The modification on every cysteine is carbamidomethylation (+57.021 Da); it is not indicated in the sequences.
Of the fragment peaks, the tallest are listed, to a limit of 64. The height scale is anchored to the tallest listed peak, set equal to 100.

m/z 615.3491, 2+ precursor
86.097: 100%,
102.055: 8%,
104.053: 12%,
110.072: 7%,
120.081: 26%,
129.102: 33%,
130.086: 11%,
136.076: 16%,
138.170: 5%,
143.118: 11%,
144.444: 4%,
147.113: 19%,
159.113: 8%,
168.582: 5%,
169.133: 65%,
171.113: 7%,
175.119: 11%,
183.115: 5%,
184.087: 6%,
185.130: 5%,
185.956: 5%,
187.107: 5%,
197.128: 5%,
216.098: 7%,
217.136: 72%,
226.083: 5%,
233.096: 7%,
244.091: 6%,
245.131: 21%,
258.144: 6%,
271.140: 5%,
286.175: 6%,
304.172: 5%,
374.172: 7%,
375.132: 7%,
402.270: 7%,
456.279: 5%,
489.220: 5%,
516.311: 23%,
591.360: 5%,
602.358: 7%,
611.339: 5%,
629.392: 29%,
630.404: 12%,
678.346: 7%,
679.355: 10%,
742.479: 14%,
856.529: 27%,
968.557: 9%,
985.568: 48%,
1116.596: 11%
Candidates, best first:
1. IMENLLNGVVK | 99%
Modified residues: none
Mass error: -1.1 ppm
Intensity explained: 63%
Bonds covered: 8 of 10
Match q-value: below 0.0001
Source protein: Component of the piezosome (Stressosome) positive regulation of sigma(B) activity in response to salt and heat stress (BATR1942_21075, A0ABM5M4L6)
Protein's organism: Bacillus atrophaeus
Observed mass: 1228.684 Da
Stretches of unproven order: G8-V10
Fragment ions: 86.097 (imm L/I), 102.055 (imm E), 104.053 (imm M), 129.102 (y1-H2O), 130.086 (y1-NH3), 147.113 (y1), 216.098 (int. EN-CO), 217.136 (a2), 226.083 (int. EN-H2O), 244.091 (int. EN), 245.131 (b2), 271.140 (int. NGV), 374.172 (b3), 375.132 (int. MEN), 402.270 (y4), 516.311 (y5), 629.392 (y6), 742.479 (y7), 856.529 (y8), 968.557 (y9-NH3), 985.568 (y9), 1116.596 (y10)

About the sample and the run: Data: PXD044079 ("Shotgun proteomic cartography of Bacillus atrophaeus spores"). This sample is of Bacillus atrophaeus ATCC 9372 origin. Recorded for this sample: strain: ATCC 9372; material: spores; extract: SDS-PAGE single band, trypsin digest. Protein cleavage by trypsin. Spectra were acquired on Q Exactive HF.